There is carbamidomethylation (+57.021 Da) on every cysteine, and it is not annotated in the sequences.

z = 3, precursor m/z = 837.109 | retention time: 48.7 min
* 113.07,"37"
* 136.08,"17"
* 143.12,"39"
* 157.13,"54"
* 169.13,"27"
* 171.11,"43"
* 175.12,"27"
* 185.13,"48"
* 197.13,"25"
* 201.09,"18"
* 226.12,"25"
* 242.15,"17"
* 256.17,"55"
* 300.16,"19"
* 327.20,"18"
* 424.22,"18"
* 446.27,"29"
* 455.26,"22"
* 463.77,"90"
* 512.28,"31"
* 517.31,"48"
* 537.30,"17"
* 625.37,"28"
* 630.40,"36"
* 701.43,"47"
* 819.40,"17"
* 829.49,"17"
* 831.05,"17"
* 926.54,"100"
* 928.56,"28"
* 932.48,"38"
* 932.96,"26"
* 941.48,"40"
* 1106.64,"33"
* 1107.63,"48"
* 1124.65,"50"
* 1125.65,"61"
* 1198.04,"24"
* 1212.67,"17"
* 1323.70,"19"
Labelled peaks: 143.12 [internal GL-CO]; 157.13 [a2]; 169.13 [internal PV-CO]; 171.11 [internal GL]; 175.12 [y1]; 185.13 [b2]; 197.13 [internal PV]; 201.09 [internal AE]; 226.12 [internal PQ]; 256.17 [b3]; 424.22 [b5-NH3]; 446.27 [y4]; 455.26 [y9-NH3^2+]; 463.77 [y9^2+]; 517.31 [y5]; 537.30 [b6-NH3]; 630.40 [y6]; 701.43 [y7]; 829.49 [y8]; 926.54 [y9]; 1106.64 [y11-H2O]; 1124.65 [y11]; 1125.65 [y11 isotope]; 1323.70 [y13-NH3]
Peptide: LAAQGLPVSCTAESPTPQALATGIR (confidence 0.90)
Theoretical neutral mass: 2508.3006 Da
Matched intensity: 69%
Protein match: Uroporphyrinogen-III synthase (Mgu, P10746)
Protein positions: 232-256
Organism: Homo sapiens
Precursor neutral mass: 2508.305 Da
Stretches of unproven order: L1-A2, Q4-S14, P15-T16, T22-I24

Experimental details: The sample under study is from Homo sapiens. Fragmentation was done with HCD.